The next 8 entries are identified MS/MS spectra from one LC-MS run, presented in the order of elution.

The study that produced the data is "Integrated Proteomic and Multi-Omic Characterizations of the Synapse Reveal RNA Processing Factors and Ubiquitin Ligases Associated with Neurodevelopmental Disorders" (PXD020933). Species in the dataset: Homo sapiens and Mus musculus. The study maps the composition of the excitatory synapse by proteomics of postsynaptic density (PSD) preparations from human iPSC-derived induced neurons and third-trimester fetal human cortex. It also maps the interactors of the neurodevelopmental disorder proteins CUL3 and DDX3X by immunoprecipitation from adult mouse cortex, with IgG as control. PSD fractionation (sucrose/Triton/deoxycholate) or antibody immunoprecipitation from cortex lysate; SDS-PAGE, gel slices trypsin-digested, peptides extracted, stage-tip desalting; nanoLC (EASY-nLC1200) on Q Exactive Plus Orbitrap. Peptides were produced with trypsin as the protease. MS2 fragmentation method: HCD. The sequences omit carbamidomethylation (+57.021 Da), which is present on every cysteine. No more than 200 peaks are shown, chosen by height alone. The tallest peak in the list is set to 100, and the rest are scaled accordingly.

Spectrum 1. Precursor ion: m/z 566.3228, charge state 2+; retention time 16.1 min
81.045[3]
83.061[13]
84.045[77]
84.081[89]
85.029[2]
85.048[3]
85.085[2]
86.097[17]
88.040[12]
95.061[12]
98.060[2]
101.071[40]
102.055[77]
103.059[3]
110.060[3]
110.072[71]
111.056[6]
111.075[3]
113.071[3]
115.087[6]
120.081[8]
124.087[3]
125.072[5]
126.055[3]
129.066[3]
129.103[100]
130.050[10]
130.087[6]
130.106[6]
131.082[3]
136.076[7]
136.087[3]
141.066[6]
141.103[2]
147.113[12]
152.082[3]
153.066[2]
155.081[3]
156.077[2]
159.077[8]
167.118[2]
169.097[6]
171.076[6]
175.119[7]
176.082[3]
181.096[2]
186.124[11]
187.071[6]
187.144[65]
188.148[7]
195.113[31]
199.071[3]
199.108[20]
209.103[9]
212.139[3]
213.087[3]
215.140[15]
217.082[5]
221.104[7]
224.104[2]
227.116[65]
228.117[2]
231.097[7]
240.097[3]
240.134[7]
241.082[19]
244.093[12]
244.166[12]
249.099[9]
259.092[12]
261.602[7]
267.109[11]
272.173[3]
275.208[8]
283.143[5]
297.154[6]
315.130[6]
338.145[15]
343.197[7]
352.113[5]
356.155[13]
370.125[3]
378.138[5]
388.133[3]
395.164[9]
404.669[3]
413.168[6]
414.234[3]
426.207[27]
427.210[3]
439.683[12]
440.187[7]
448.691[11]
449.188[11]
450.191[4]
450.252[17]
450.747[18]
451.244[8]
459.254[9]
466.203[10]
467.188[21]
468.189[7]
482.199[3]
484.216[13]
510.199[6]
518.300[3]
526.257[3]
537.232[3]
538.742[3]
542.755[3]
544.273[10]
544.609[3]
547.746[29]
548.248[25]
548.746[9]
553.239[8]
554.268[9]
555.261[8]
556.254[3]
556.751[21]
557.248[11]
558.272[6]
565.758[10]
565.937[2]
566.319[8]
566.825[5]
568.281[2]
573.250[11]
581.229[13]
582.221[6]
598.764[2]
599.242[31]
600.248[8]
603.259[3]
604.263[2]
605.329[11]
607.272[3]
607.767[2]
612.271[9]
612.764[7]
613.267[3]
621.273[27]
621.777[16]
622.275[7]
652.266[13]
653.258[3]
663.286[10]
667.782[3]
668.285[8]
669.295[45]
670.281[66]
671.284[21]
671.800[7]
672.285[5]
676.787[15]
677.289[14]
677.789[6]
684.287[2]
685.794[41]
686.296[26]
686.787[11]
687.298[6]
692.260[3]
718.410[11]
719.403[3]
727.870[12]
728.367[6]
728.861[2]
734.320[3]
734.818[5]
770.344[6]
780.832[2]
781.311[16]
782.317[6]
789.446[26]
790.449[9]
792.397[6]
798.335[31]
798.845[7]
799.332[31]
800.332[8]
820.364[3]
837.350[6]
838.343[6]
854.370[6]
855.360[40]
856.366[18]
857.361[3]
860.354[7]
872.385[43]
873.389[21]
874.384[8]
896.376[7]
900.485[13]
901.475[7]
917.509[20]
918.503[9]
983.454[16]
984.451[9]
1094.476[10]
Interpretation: TLQALSNEKK
P(correct): 90%
Molecular formula: C48H86N14O17; Neutral mass: 1130.631 Da
Ion assignments: {"84.045": "imm. E-H2O", "84.081": "imm. K-NH3", "85.048": "imm. E-H2O 13C", "85.085": "imm. K-NH3 13C", "86.097": "imm. L/I", "101.071": "imm. Q", "102.055": "imm. E", "103.059": "imm. E 13C", "129.103": "y_1-H2O", "130.087": "y_1-NH3", "130.106": "y_1-H2O 13C", "147.113": "y_1", "187.144": "a_2", "188.148": "a_2 13C", "215.140": "b_2", "275.208": "y_2", "343.197": "b_3", "414.234": "b_4", "450.252": "y_8-H2O++", "450.747": "y_8-NH3++", "459.254": "y_8++", "518.300": "y_4", "566.319": "precursor++", "566.825": "precursor++ 13C", "605.329": "y_5", "718.410": "y_6", "789.446": "y_7", "790.449": "y_7 13C", "900.485": "y_8-NH3", "917.509": "y_8"}

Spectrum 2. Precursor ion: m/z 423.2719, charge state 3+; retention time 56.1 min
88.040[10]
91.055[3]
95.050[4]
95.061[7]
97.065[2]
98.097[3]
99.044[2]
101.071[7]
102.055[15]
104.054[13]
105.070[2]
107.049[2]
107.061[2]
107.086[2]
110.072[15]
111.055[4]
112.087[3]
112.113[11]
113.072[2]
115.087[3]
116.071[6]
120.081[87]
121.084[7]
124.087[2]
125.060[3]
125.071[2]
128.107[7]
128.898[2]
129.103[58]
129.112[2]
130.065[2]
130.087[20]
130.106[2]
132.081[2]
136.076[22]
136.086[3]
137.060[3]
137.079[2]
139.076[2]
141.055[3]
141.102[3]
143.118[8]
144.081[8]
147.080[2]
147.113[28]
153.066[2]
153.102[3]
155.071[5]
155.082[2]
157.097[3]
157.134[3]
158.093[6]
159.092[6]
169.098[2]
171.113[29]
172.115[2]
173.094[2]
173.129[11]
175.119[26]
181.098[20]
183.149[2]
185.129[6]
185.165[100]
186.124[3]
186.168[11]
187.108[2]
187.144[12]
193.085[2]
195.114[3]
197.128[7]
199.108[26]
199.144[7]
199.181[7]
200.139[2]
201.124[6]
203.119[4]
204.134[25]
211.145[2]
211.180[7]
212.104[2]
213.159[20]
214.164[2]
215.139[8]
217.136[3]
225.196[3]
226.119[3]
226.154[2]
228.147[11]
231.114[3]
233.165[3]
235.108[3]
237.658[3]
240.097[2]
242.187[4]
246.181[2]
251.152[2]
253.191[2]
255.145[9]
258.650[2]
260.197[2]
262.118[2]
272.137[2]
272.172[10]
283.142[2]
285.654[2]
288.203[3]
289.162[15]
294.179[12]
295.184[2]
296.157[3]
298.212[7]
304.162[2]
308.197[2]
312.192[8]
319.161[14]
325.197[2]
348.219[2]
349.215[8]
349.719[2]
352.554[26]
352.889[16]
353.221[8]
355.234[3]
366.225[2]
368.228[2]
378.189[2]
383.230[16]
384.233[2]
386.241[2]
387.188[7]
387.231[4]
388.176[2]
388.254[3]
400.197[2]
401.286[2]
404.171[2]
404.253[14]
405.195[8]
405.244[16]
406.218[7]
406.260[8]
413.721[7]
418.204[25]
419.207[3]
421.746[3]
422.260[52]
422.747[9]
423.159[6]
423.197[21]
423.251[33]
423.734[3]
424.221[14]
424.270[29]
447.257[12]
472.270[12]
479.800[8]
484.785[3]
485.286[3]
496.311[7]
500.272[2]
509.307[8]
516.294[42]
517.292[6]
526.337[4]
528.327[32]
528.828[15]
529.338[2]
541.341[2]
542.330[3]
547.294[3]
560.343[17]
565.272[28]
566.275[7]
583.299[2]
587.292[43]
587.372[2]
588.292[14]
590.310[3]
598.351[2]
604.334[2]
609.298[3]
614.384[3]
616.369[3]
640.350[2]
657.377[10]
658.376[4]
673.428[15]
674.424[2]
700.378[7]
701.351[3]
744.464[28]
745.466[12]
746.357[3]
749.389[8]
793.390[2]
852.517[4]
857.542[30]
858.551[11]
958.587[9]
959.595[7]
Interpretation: VIPTLALLKDGK
P(correct): 99%
Molecular formula: C59H106N14O16; Neutral mass: 1266.794 Da
Ion assignments: {"88.040": "imm. D", "129.103": "y_1-H2O", "130.087": "y_1-NH3", "147.113": "y_1", "185.165": "a_2", "186.124": "y_2-H2O", "186.168": "a_2 13C", "187.108": "y_2-NH3", "204.134": "y_2", "213.159": "b_2", "214.164": "b_2 13C", "294.179": "internal IPT-H2O", "295.184": "internal IPT-H2O 13C", "298.212": "internal LAL", "312.192": "internal IPT", "319.161": "y_3", "352.554": "y_10+++", "352.889": "y_10+++ 13C", "353.221": "y_10+++ 13C2", "383.230": "internal PTLA", "384.233": "internal PTLA 13C", "447.257": "y_4", "479.800": "y_9++", "496.311": "internal PTLAL", "528.327": "y_10++", "528.828": "y_10++ 13C", "542.330": "y_5-H2O", "560.343": "y_5", "673.428": "y_6", "744.464": "y_7", "745.466": "y_7 13C", "857.542": "y_8", "858.551": "y_8 13C", "958.587": "y_9", "959.595": "y_9 13C"}
Probably co-isolated: RAPFDLFENR, charge 3, m/z 422.22; its peaks: y_1 175.119, b_2 228.147, y_2 289.162, b_3 325.197, y_3 418.204, b_4 472.270, y_4 565.272, b_5 587.292, b_6 700.378, y_6 793.390

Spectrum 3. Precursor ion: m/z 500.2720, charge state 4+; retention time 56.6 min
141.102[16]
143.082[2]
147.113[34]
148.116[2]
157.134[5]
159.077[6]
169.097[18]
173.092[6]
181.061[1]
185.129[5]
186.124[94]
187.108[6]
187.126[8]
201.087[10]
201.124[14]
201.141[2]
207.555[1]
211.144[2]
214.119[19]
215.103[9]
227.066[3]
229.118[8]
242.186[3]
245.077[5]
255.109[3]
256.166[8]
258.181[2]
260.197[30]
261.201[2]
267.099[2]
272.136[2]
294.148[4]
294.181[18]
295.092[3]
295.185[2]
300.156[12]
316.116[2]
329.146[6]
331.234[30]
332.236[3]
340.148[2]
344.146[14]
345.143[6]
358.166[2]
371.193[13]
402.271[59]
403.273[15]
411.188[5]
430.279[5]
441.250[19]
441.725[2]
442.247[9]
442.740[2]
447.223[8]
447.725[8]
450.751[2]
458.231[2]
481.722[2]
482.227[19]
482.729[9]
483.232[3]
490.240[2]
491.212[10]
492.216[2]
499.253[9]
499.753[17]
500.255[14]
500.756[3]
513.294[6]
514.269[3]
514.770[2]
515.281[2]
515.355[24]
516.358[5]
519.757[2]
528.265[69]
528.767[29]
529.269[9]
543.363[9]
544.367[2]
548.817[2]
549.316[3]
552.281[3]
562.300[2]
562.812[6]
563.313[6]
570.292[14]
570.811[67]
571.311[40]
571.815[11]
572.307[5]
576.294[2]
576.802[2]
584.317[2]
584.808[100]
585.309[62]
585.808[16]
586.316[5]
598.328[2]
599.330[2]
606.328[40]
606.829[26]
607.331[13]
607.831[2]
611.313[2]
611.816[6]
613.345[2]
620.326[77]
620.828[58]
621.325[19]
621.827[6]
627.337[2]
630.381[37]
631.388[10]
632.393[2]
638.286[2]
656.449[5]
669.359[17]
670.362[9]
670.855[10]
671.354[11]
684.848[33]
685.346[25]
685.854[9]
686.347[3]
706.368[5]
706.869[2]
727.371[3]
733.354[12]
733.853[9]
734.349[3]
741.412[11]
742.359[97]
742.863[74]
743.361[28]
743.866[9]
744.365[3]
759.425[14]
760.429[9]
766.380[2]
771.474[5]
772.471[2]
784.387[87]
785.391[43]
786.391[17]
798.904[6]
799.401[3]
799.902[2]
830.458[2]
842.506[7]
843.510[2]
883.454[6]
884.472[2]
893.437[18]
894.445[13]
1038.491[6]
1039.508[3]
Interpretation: DRVQVERDGLAEDLAALK
P(correct): 99%
Molecular formula: C84H144N26O30; Neutral mass: 1997.059 Da
Ion assignments: {"143.082": "internal AA", "147.113": "y_1", "148.116": "y_1 13C", "157.134": "internal LA-CO", "173.092": "internal AE-CO", "185.129": "internal LA", "201.087": "internal AE", "201.124": "internal VE-CO", "227.066": "internal ED-H2O", "229.118": "internal VE", "242.186": "y_2-H2O", "245.077": "internal ED", "255.109": "b_2-NH3", "256.166": "internal LAA", "258.181": "y_5++", "260.197": "y_2", "261.201": "y_2 13C", "272.136": "b_2", "300.156": "internal DLA", "316.116": "internal AED", "331.234": "y_3", "332.236": "y_3 13C", "371.193": "internal GLAE", "402.271": "y_4", "403.273": "y_4 13C", "515.355": "y_5", "516.358": "y_5 13C", "519.757": "b_9-NH3++", "528.265": "b_9++", "528.767": "b_9++ 13C", "529.269": "b_9++ 13C2", "576.294": "b_10-NH3++", "584.808": "b_10++", "585.309": "b_10++ 13C", "585.808": "b_10++ 13C2", "598.328": "b_5", "611.816": "b_11-NH3++", "620.326": "b_11++", "620.828": "b_11++ 13C", "621.325": "b_11++ 13C2", "621.827": "b_11++ 13C3", "630.381": "y_6", "631.388": "y_6 13C", "632.393": "y_6 13C2", "684.848": "b_12++", "685.346": "b_12++ 13C", "685.854": "b_12++ 13C2", "727.371": "b_6", "733.354": "b_13-H2O++", "733.853": "b_13-H2O++ 13C", "734.349": "b_13-H2O++ 13C2", "741.412": "y_7-H2O", "742.359": "b_13++", "742.863": "b_13++ 13C", "743.361": "b_13++ 13C2", "743.866": "b_13++ 13C3", "759.425": "y_7", "760.429": "y_7 13C", "798.904": "b_14++", "799.401": "b_14++ 13C", "799.902": "b_14++ 13C2", "830.458": "y_8", "1038.491": "b_9-NH3"}
Probably co-isolated: SAADIIALAR, charge 2, m/z 500.79; its peaks: b_2 159.077, b_4 345.143, y_4 430.279, y_5 543.363, b_6 571.311, y_6 656.449, y_7 771.474, y_8 842.506

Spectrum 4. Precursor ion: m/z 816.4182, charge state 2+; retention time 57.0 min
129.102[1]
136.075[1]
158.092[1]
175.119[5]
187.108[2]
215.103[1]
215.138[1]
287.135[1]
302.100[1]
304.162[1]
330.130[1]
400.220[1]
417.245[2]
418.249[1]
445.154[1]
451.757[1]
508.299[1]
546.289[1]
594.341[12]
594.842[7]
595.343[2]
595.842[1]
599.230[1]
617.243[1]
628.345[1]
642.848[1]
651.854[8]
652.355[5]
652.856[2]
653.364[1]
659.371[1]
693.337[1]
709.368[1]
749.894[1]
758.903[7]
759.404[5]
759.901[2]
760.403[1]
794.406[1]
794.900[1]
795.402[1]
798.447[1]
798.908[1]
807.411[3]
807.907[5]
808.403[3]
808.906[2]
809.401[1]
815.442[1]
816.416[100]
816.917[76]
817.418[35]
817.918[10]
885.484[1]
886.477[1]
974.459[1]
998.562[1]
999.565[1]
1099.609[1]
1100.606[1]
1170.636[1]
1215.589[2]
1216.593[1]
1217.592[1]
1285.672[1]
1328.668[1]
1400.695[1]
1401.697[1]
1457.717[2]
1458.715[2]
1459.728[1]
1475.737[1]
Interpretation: DVDDATLSRLELER
P(correct): 99%
Molecular formula: C67H114N20O27; Neutral mass: 1630.822 Da
Ion assignments: {"158.092": "y_1-NH3", "175.119": "y_1", "187.108": "a_2", "215.103": "b_2", "215.138": "internal TL", "287.135": "y_2-NH3", "302.100": "internal DDA", "304.162": "y_2", "330.130": "b_3", "400.220": "y_3-NH3", "417.245": "y_3", "418.249": "y_3 13C", "445.154": "b_4", "451.757": "y_7++", "508.299": "y_8++", "546.289": "y_4", "594.341": "y_10++", "594.842": "y_10++ 13C", "595.343": "y_10++ 13C2", "595.842": "y_10++ 13C3", "599.230": "b_6-H2O", "617.243": "b_6", "642.848": "y_11-H2O++", "651.854": "y_11++", "652.355": "y_11++ 13C", "652.856": "y_11++ 13C2", "659.371": "y_5", "709.368": "y_12++", "749.894": "y_13-H2O++", "758.903": "y_13++", "759.404": "y_13++ 13C", "759.901": "y_13++ 13C2", "760.403": "y_13++ 13C3", "798.447": "y_6-NH3", "807.411": "precursor-H2O++", "807.907": "precursor-NH3++", "808.403": "precursor-NH3++ 13C", "808.906": "precursor-NH3++ 13C2", "809.401": "precursor-NH3++ 13C3", "816.416": "precursor++", "816.917": "precursor++ 13C", "817.418": "precursor++ 13C2", "817.918": "precursor++ 13C3", "885.484": "y_7-NH3", "998.562": "y_8-NH3", "999.565": "y_8-NH3 13C", "1099.609": "y_9-NH3", "1100.606": "y_9-NH3 13C", "1215.589": "b_11", "1216.593": "b_11 13C", "1217.592": "b_11 13C2", "1285.672": "y_11-NH3", "1328.668": "b_12", "1400.695": "y_12-NH3", "1401.697": "y_12-NH3 13C", "1457.717": "b_13", "1458.715": "b_13 13C", "1459.728": "b_13 13C2"}

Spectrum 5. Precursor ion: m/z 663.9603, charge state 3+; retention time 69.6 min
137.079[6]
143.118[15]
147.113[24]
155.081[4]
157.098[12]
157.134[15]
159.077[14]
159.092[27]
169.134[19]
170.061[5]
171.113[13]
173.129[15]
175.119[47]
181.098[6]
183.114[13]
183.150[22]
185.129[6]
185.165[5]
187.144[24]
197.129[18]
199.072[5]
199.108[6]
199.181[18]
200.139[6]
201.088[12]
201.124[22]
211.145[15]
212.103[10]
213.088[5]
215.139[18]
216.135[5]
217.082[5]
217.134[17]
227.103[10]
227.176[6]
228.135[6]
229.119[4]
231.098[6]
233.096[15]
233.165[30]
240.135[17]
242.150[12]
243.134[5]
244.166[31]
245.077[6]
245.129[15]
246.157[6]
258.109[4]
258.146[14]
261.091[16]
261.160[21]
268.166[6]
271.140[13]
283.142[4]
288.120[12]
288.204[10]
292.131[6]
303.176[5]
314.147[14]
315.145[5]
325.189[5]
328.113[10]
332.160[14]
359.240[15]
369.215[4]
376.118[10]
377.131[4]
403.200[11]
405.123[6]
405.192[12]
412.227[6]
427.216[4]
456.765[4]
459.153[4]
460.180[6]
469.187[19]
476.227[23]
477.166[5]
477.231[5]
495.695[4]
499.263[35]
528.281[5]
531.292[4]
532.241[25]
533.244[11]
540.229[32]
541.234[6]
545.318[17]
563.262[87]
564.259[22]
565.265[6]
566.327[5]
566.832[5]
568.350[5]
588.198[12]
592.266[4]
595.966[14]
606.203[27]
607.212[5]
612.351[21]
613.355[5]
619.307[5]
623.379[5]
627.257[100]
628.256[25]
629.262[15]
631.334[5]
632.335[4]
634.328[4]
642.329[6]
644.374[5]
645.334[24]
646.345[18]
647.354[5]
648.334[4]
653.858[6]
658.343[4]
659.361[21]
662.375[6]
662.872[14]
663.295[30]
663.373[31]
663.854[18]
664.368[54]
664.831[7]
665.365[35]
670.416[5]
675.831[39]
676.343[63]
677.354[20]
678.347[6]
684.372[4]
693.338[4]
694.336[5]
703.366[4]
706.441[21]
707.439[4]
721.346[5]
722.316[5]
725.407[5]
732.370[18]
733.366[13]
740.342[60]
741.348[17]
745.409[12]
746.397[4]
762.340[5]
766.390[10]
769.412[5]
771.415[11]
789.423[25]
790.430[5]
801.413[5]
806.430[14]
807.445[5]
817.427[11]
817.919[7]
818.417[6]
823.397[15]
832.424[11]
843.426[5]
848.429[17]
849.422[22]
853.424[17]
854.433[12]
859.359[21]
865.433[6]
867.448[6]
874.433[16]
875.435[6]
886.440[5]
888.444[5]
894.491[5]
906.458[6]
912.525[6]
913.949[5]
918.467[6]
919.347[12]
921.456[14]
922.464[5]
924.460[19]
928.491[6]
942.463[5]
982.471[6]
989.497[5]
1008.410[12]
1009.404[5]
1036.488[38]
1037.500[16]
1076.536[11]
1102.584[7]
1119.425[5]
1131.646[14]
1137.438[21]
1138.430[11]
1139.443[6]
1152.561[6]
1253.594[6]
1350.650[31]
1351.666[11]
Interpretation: MEDTEPFSAELLSAM(ox)M(ox)R
P(correct): 99%
Molecular formula: C82H132N20O31S3; Neutral mass: 1988.859 Da
Ion assignments: {"175.119": "y_1", "233.096": "a_2", "261.091": "b_2", "288.120": "internal SAE", "314.147": "internal PFS-H2O", "332.160": "internal PFS", "376.118": "b_3", "403.200": "internal PFSA", "405.192": "y_3-CH4SO", "427.216": "y_7++", "459.153": "b_4-H2O", "469.187": "y_3", "476.227": "y_4-CH4SO", "477.166": "b_4", "477.231": "y_4-CH4SO 13C", "532.241": "internal PFSAE", "533.244": "internal PFSAE 13C", "540.229": "y_4", "541.234": "y_4 13C", "563.262": "y_5-CH4SO", "588.198": "b_5-H2O", "606.203": "b_5", "607.212": "b_5 13C", "627.257": "y_5", "628.256": "y_5 13C", "629.262": "y_5 13C2", "676.343": "y_6-CH4SO", "740.342": "y_6", "741.348": "y_6 13C", "789.423": "y_7-CH4SO", "790.430": "y_7-CH4SO 13C", "853.424": "y_7", "854.433": "y_7 13C", "918.467": "y_8-CH4SO", "919.347": "b_8-H2O", "982.471": "y_8", "1008.410": "b_9", "1036.488": "y_9-NH3", "1037.500": "y_9-NH3 13C", "1076.536": "y_10-CH4SO", "1119.425": "b_10-H2O", "1137.438": "b_10"}

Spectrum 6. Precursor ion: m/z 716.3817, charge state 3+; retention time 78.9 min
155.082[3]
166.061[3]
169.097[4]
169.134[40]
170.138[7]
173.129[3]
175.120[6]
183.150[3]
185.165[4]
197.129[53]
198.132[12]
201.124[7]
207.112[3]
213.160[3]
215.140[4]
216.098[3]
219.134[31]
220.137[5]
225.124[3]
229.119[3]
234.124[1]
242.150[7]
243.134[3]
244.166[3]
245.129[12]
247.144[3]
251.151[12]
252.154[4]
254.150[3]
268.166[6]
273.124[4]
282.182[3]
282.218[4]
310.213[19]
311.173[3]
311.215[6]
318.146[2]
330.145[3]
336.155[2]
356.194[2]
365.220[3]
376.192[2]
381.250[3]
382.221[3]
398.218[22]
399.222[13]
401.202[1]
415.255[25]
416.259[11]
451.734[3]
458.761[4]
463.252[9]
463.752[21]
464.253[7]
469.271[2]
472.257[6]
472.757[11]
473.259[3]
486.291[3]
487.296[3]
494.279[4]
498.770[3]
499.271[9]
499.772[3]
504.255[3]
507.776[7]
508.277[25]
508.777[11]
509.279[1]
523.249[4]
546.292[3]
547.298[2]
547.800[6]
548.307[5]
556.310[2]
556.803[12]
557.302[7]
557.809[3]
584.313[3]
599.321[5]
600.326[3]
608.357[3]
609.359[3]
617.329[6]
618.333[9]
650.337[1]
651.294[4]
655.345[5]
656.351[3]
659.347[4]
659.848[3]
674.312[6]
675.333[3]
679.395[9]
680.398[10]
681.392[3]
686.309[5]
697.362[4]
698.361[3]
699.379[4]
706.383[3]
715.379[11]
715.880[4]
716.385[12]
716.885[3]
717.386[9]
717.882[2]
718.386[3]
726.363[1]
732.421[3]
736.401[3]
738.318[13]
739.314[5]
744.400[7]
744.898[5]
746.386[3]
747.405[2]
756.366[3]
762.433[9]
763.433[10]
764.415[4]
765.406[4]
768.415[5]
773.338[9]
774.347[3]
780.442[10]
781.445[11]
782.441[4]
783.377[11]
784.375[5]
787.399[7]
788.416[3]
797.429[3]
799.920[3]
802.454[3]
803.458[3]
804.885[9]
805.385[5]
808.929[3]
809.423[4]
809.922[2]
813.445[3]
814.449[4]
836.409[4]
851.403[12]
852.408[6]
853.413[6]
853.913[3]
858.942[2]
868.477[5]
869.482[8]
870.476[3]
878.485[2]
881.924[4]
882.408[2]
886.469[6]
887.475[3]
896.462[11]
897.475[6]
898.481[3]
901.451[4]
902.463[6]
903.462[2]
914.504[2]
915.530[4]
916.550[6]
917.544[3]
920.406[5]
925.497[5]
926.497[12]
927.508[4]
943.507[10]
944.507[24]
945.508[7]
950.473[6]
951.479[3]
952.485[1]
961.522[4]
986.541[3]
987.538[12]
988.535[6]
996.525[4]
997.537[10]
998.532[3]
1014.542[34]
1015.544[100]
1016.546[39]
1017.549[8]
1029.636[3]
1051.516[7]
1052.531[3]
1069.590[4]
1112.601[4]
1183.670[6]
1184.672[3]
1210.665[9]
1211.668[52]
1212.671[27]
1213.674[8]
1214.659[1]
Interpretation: LQNLDALTNLTVLSM(ox)QSNR
P(correct): 90%
Molecular formula: C89H155N27O32S; Neutral mass: 2146.123 Da
Ion assignments: {"175.120": "y_1", "225.124": "b_2-NH3", "242.150": "b_2", "356.194": "b_3", "376.192": "y_3", "469.271": "b_4", "504.255": "y_4", "556.310": "a_5", "584.313": "b_5", "651.294": "y_5", "655.345": "b_6", "656.351": "b_6 13C", "738.318": "y_6", "768.415": "b_7", "851.403": "y_7", "852.408": "y_7 13C", "853.413": "y_7 13C2", "869.482": "b_8", "886.469": "y_8-CH4SO", "887.475": "y_8-CH4SO 13C", "896.462": "y_16++", "950.473": "y_8", "951.479": "y_8 13C", "952.485": "y_8 13C2", "1051.516": "y_9"}

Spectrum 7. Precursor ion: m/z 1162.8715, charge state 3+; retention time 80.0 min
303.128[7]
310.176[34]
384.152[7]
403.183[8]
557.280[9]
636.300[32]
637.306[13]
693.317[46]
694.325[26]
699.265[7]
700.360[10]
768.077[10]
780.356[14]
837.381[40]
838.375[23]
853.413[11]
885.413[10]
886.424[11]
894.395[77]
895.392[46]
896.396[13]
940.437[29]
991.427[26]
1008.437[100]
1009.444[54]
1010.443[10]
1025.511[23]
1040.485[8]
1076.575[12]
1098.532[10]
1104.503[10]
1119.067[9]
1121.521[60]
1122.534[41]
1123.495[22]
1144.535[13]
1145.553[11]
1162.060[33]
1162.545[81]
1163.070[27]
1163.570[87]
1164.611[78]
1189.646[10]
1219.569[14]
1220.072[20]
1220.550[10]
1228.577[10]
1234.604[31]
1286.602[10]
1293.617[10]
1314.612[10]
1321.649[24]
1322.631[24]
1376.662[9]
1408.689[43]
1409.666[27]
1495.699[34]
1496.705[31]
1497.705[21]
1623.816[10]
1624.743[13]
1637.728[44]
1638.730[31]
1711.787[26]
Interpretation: LAYSSAM(ox)LSSAESSLDFSQSSSLLNGGSGPGGDYK
P(correct): 90%
Molecular formula: C147H228N38O58S; Neutral mass: 3485.593 Da
Ion assignments: {"303.128": "internal SQS", "310.176": "y_2", "403.183": "internal SSLD", "636.300": "y_6", "637.306": "y_6 13C", "693.317": "y_7", "694.325": "y_7 13C", "780.356": "y_8", "837.381": "y_9", "853.413": "b_8", "894.395": "y_10", "895.392": "y_10 13C", "896.396": "y_10 13C2", "940.437": "b_9", "991.427": "y_11-NH3", "1008.437": "y_11", "1009.444": "y_11 13C", "1010.443": "y_11 13C2", "1098.532": "b_11", "1104.503": "y_12-NH3", "1121.521": "y_12", "1122.534": "y_12 13C", "1234.604": "y_13", "1286.602": "a_13", "1314.612": "b_13", "1321.649": "y_14", "1408.689": "y_15", "1495.699": "y_16", "1496.705": "y_16 13C", "1497.705": "y_16 13C2"}

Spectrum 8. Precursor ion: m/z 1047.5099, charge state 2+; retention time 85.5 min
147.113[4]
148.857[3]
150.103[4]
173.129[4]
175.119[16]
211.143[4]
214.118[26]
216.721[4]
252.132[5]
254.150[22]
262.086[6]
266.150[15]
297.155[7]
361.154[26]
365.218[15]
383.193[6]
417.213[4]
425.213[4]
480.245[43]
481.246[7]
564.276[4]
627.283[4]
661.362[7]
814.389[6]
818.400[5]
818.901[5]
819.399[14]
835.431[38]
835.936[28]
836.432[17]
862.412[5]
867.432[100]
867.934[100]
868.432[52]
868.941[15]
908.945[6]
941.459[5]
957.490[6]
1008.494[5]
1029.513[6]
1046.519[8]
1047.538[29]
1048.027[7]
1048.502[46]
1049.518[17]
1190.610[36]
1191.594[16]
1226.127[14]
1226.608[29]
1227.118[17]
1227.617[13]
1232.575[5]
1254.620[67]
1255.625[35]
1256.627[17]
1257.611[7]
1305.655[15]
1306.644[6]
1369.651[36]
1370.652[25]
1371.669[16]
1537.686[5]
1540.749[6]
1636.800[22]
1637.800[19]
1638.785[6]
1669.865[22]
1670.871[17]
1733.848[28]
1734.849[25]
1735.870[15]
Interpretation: VNM(ox)PPAVDPAEFFVLM(ox)ER
P(correct): 99%
Molecular formula: C94H144N22O28S2; Neutral mass: 2093.005 Da
Ion assignments: {"175.119": "y_1", "214.118": "b_2", "262.086": "internal NM(ox)", "266.150": "internal PPA", "297.155": "b_3-CH4SO", "361.154": "b_3", "365.218": "internal PPAV", "383.193": "internal PAVD", "480.245": "internal PPAVD", "481.246": "internal PPAVD 13C", "564.276": "y_4", "661.362": "b_7-CH4SO", "835.431": "y_15-CH4SO++", "835.936": "y_15-CH4SO++ 13C", "836.432": "y_15-CH4SO++ 13C2", "867.432": "y_15++", "867.934": "y_15++ 13C", "868.432": "y_15++ 13C2", "868.941": "y_15++ 13C3", "957.490": "y_7", "1008.494": "b_10", "1254.620": "y_10", "1255.625": "y_10 13C", "1256.627": "y_10 13C2", "1305.655": "y_11-CH4SO", "1369.651": "y_11", "1370.652": "y_11 13C", "1636.800": "y_14", "1637.800": "y_14 13C", "1669.865": "y_15-CH4SO", "1670.871": "y_15-CH4SO 13C", "1733.848": "y_15", "1734.849": "y_15 13C"}